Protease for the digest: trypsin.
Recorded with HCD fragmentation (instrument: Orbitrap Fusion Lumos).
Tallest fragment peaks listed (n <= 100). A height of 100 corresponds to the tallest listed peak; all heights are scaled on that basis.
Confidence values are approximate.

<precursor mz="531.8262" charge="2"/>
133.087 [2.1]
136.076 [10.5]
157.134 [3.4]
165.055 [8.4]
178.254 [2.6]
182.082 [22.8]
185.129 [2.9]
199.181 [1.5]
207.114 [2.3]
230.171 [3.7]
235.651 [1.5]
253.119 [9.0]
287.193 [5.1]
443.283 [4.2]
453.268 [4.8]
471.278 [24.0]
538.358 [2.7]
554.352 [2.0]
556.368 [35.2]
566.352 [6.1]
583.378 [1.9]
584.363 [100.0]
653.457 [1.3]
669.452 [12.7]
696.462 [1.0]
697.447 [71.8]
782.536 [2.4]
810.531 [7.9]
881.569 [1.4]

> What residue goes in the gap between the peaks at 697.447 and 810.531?
Observed 113.084, residue mass 113.084, matched to leucine or isoleucine (L/I).

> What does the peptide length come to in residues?
Peptide length = 8 residues.

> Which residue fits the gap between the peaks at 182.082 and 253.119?
With a residue mass of 71.037, alanine (A) matches the gap of 71.037.

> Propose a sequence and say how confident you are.
[TMT6plex]-GPSIIIAY
Reliability: 99%

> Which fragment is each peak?
136.076 is Imm-Y; 157.134 is internal IA-CO; 182.082 is y1; 185.129 is internal IA; 230.171 is tag ion; 253.119 is y2; 287.193 is b1; 443.283 is a3; 453.268 is b3-H2O; 471.278 is b3; 556.368 is a4; 566.352 is b4-H2O; 584.363 is b4; 669.452 is a5; 697.447 is b5; 782.536 is a6; 810.531 is b6; 881.569 is b7

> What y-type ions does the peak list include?
y1 and y2.

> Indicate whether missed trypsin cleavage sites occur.
It has none.

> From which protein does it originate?
Pyruvate:ferredoxin oxidoreductase (Dhaf_0054, B8FY18), residues 1065 to 1072; it is shared, with other genes numbering 1.

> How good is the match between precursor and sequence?
+5.1 ppm, based on a calculated m/z of 531.8235.